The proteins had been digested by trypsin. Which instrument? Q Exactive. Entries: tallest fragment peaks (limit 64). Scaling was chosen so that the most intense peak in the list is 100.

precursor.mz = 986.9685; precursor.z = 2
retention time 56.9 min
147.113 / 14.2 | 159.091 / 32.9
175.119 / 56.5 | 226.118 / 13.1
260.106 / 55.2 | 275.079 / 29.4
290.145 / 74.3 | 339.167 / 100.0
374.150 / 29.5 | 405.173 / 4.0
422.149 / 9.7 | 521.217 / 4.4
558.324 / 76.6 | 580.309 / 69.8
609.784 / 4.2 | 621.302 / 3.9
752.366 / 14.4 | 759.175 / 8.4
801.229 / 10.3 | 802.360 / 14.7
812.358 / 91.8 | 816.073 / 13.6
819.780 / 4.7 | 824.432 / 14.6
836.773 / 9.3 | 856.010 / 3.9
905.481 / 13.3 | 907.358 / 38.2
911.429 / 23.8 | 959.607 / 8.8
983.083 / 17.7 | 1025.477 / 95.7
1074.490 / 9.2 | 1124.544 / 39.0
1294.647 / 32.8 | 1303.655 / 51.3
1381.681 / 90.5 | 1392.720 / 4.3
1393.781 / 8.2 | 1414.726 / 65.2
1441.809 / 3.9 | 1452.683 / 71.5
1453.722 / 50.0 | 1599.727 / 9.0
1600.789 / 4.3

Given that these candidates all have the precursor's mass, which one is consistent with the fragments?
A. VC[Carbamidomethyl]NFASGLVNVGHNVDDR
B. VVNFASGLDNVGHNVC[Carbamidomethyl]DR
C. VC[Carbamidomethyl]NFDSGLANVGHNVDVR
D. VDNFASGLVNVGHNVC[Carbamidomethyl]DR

A
Matching b and y ions: 12 for A, 2 for B, 4 for C and 2 for D.

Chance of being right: 0.99
Fragment ions: {"175.12": "y1", "260.11": "b2", "275.08": "int. C[Carbamidomethyl]N", "290.15": "y2", "374.15": "b3", "405.17": "y3", "422.15": "int. C[Carbamidomethyl]NF", "521.22": "b4", "812.36": "y7", "911.43": "y8", "1025.48": "y9", "1124.54": "y10", "1294.65": "y12", "1381.68": "y13"}